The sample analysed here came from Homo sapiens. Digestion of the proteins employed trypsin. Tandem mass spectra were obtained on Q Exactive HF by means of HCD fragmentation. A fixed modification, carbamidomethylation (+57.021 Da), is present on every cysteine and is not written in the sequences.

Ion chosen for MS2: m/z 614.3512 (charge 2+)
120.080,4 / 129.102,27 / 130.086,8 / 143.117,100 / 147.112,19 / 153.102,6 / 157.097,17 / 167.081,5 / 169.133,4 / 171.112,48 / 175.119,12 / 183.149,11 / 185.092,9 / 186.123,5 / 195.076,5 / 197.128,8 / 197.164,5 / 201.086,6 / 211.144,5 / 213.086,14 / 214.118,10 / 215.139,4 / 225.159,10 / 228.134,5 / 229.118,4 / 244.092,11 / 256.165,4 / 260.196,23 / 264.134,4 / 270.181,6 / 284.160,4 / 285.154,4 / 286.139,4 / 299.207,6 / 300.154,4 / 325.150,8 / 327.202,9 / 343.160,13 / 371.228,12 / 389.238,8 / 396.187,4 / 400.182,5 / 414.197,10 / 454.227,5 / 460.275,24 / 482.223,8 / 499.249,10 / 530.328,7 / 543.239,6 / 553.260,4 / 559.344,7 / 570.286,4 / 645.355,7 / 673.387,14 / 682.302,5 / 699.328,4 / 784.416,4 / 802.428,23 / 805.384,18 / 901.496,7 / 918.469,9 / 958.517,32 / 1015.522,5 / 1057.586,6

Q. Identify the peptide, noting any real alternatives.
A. GIVGVENVAELK
Confidence in the match: 0.99
Lower-ranked matches: none close

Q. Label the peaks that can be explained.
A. 143.117 is a2 | 171.112 is b2 | 958.517 is y9 | 129.102 is y1-H2O | 460.275 is y4 | 802.428 is y7 | 260.196 is y2 | 147.112 is y1 | 157.097 is internal-VG | 673.387 is y6 | 343.160 is internal-VEN | 371.228 is y3-H2O | 244.092 is internal-EN | 214.118 is internal-NV | 414.197 is internal-ENVA | 327.202 is b4 | 389.238 is y3 | 325.150 is internal-VEN-H2O | 130.086 is y1-NH3 | 559.344 is y5 | 901.496 is y8 | 201.086 is internal-AE | 299.207 is a4 | 270.181 is b3 | 153.102 is b2-H2O | 1057.586 is y10 | 400.182 is internal-GVEN | 186.123 is internal-NV-CO | 784.416 is y7-H2O | 300.154 is internal-VAE | 285.154 is internal-NVA | 286.139 is internal-GVE | 229.118 is internal-VE | 256.165 is internal-VGV

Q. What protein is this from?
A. Glycogen phosphorylase, liver form (PYGL, P06737), residues 18 to 29.

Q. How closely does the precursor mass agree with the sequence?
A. theoretical_mz=614.3508; error=+0.6 ppm.